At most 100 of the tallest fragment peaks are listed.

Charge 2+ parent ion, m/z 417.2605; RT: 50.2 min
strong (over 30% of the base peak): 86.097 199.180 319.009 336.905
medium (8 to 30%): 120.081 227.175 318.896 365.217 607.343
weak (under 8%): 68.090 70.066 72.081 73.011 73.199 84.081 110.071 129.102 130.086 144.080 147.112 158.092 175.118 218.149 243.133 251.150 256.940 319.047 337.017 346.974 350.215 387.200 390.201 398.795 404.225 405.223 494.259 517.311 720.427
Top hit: LLLEFAK
Assignment confidence: very high, 99%
Elemental formula: C41H68N8O10 | Mass error: +0.7 ppm | Cleavages seen: 6 of 6 | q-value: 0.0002 | Protein: General negative regulator of transcription subunit 1 (CDC39, P25655) | Neutral mass: 832.506 Da
Fragment ions: imm K-NH3 at 84.081, imm L/I at 86.097, imm F at 120.081, y1-H2O at 129.102, y1-NH3 at 130.086, y1 at 147.112, a2 at 199.180, y2 at 218.149, b2 at 227.175, LE internal at 243.133, y3 at 365.217, LEF internal at 390.201, y4 at 494.259, y5 at 607.343, y6 at 720.427

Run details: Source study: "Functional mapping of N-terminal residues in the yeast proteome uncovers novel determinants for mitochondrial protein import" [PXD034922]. Source organism: Saccharomyces cerevisiae. The study tests whether N-terminal acetyltransferases NatA, NatB and NatC bind translating ribosomes that make specific sets of proteins, especially mitochondrial precursors for NatC. Protein A-tagged catalytic subunits (Ard1p, Nat3p, Mak3p) were immunoprecipitated by selective translating ribosome affinity purification, with an untagged strain as control. Co-purified proteins were identified by label-free LC-MS/MS in two independent experiments. Experimental condition: strain: BY4741; material: cells; genotype: ARD1-protein A tagged; treatment: bait Ard1p (NatA); extract: IgG affinity purification of translating ribosomes (sel-TRAP). The digest was prepared with trypsin. Mass spectrometer Q Exactive, fragmentation HCD.